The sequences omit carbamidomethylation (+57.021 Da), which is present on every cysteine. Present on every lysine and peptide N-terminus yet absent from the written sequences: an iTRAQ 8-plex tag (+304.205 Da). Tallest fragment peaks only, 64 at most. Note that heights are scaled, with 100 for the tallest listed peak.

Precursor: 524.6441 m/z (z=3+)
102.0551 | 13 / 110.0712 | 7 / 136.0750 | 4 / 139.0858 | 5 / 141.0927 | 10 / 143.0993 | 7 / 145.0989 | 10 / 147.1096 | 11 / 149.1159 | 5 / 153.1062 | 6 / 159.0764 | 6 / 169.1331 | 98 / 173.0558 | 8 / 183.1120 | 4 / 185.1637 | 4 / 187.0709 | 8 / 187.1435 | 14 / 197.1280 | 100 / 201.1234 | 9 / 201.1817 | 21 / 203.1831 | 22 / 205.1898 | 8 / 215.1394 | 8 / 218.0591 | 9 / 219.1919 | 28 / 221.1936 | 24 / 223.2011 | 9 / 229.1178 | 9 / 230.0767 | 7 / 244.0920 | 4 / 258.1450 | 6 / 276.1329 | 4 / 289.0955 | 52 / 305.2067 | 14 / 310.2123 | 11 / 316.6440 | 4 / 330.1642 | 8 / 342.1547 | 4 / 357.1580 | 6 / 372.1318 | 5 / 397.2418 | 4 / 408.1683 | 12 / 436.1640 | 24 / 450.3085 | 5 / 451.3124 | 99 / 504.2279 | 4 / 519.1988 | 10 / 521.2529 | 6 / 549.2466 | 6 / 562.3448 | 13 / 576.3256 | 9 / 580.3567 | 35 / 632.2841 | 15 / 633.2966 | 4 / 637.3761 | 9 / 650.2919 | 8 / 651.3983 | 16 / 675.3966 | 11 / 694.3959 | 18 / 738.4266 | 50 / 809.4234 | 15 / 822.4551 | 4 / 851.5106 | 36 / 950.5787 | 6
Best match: DGVVFAVEK (98%)
Molecular formula: C58[13C]14H118N16[15N]2O20
Monoisotopic mass: 1570.9180 Da
Bond coverage: 5 of 8
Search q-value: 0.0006
Measured neutral mass: 1570.910 Da
Peak assignments: 102.06 = immonium E, 451.31 = y1, 562.34 = y2-H2O, 576.33 = b3, 580.36 = y2, 675.40 = b4, 822.46 = b5

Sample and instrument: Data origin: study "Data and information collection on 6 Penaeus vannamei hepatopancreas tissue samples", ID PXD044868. Species: Penaeus vannamei. Sample details: material: hepatopancreas; treatment: white spot syndrome virus infection; time: 12 h post infection. The digesting enzyme was trypsin. Instrument of acquisition: Q Exactive HF.